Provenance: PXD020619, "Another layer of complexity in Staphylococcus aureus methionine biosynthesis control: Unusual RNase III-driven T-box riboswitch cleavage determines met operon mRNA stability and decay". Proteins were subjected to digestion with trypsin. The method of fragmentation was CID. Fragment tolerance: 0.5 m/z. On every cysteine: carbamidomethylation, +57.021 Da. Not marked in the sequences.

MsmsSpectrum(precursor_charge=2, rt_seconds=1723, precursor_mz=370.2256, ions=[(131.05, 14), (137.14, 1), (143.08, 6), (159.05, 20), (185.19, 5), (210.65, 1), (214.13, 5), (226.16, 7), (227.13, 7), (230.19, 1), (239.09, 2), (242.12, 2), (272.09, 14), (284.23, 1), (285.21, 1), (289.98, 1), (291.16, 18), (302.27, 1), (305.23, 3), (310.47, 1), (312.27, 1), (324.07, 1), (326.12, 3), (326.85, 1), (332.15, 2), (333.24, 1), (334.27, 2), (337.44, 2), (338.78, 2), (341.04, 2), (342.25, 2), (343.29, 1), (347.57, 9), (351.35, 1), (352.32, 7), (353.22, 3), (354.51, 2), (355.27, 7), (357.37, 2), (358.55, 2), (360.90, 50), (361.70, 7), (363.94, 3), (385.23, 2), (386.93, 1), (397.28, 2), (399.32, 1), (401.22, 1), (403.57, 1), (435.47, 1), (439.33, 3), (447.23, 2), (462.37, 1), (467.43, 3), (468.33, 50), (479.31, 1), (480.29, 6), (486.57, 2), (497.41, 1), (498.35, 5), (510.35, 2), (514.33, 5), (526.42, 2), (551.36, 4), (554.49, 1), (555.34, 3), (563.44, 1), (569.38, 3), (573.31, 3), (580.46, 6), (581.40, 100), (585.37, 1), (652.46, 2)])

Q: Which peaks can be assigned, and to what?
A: 131.05 = a2; 159.05 = b2; 226.16 = y2; 272.09 = b3; 291.16 = y5(2+); 355.27 = y3; 360.90 = p-H2O(2+); 385.23 = b4; 468.33 = y4; 514.33 = b5; 581.40 = y5

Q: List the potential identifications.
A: SAIIEAK(+8.01)
Confidence: 99%

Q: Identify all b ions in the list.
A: b2, b3, b4 and b5.

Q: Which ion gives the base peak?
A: That's y5 at m/z 581.40, in other words the last 5 residues (IIEAK), charge 1+.

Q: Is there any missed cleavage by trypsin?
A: None were missed.

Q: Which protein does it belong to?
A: Large ribosomal subunit protein uL10 (rplJ, A6QEJ1), residues 2 to 8.